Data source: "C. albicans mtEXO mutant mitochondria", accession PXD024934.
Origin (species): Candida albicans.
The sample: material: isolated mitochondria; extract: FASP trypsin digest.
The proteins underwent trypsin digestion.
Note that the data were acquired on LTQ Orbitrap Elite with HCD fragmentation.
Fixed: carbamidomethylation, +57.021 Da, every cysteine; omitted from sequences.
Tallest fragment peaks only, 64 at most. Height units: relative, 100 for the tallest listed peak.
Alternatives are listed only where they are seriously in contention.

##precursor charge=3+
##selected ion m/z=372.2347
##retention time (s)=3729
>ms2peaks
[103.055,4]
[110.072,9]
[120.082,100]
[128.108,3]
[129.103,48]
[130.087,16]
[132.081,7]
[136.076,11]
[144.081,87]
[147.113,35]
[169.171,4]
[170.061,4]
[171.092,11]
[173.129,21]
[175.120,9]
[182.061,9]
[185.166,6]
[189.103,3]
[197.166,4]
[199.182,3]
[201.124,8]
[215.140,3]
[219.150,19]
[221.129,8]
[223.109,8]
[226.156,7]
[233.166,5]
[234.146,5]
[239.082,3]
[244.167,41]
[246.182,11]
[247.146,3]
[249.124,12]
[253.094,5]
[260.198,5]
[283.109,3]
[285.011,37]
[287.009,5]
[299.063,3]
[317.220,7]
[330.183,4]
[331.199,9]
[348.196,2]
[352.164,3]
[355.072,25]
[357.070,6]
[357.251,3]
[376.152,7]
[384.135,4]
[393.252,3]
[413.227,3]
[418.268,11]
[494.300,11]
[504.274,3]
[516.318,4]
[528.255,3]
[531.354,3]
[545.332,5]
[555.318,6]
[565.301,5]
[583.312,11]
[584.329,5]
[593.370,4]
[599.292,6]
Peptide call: KVLDGALTGLK [90%]
Modifications: none
Formula: C50H91N13O15
Calculated monoisotopic mass: 1113.6758 Da
Error: +5.8 ppm
Intensity explained: 18%
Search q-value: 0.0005
From protein: 1-acyl-sn-glycerol-3-phosphate acyltransferase (SLC1, Q5AEL8)
Protein's organism: Candida albicans
Neutral mass: 1113.682 Da
Interpreted peaks: 147.113 = y(1)+; 260.198 = y(2)+; 317.220 = y(3)+; 418.268 = y(4)+; 531.354 = y(5)+; 129.103 = y(1)-H2O+; 130.087 = y(1)-NH3+; 201.124 = y(4)-NH3++